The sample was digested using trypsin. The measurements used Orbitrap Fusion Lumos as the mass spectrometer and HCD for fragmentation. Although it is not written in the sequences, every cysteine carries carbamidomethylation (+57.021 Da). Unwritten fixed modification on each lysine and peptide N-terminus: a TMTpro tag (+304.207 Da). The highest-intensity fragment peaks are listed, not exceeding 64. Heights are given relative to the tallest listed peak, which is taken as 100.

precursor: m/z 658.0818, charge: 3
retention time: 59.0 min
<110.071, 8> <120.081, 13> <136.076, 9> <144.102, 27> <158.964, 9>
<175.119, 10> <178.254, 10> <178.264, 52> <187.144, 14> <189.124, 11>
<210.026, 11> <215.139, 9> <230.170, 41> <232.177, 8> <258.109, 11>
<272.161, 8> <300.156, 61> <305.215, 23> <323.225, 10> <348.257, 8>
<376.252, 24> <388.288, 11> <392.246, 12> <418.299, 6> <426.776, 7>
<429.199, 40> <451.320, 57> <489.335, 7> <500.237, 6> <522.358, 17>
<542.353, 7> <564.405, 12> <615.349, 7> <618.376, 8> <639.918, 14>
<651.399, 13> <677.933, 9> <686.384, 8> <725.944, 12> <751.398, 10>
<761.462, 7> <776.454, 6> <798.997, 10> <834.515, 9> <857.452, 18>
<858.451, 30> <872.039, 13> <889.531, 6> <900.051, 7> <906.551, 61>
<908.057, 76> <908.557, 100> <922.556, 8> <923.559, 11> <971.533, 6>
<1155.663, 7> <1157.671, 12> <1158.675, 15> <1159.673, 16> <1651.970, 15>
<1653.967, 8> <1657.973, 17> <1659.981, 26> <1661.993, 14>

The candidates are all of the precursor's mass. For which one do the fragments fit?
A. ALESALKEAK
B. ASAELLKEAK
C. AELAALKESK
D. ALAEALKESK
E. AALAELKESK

A
For the b and y ions, the match counts are 13 for A, 10 for B, 6 for C, 5 for D and 4 for E.

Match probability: 99%
Fragment assignments:
  305.215 tag ion
  348.257 a1
  376.252 b1
  451.320 y1
  489.335 b2
  522.358 y2
  542.353 y4^2
  618.376 b3
  651.399 y3
  677.933 y7^2
  725.944 b8^2
  761.462 b9^2
  776.454 b5
  798.997 y9^2
  889.531 b6